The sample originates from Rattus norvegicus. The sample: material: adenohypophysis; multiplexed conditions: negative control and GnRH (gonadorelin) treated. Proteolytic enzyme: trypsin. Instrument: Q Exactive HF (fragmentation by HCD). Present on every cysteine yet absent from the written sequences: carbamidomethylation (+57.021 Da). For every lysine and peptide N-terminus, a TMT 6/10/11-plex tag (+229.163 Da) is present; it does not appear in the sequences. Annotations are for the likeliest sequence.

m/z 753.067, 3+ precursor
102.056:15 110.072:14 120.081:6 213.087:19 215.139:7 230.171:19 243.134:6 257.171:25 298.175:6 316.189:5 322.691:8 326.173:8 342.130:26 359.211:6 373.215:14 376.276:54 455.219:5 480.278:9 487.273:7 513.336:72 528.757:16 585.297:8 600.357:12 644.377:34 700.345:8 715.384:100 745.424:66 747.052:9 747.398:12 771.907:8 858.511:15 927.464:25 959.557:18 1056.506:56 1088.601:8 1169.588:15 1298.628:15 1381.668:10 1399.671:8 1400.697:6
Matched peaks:
m/z 376.276: y(1) +K
m/z 513.336: y(2) +H
m/z 257.171: y(2)²⁺
m/z 644.377: y(3) +M
m/z 322.691: y(3)²⁺
m/z 745.424: y(4) +T
m/z 373.215: y(4)²⁺
m/z 858.511: y(5) +I
m/z 959.557: y(6) +T
m/z 480.278: y(6)²⁺
m/z 1088.601: y(7) +E
m/z 771.907: y(11)²⁺
m/z 359.211: b(1) +E
m/z 487.273: b(2) +Q
m/z 600.357: b(3) +L
m/z 715.384: b(4) +D
m/z 927.464: b(6) +PD
m/z 1056.506: b(7) +E
m/z 1169.588: b(8) +L
m/z 1298.628: b(9) +E
m/z 1399.671: b(10) +T
m/z 1381.668: b(10)-H2O
m/z 213.087: internal DP
m/z 215.139: internal TI
m/z 243.134: internal EL
m/z 298.175: internal TIT-H2O
m/z 316.189: internal TIT
m/z 326.173: internal LDP
m/z 342.130: internal PDE
m/z 102.056: Imm-E
m/z 110.072: Imm-H
m/z 230.171: tag ion
Peptide call: EQLDPDELETITMHK (0.99)
Mods: only the fixed ones
Chemical formula: C92[13C]8H163N21[15N]2O33S
Calculated monoisotopic mass: 2256.1713 Da
Share of listed intensity explained: 91%
Cleavages seen: 13 of 14
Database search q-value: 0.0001
Precursor neutral mass: 2256.179 Da
Residues the ladder does not order: P5-D6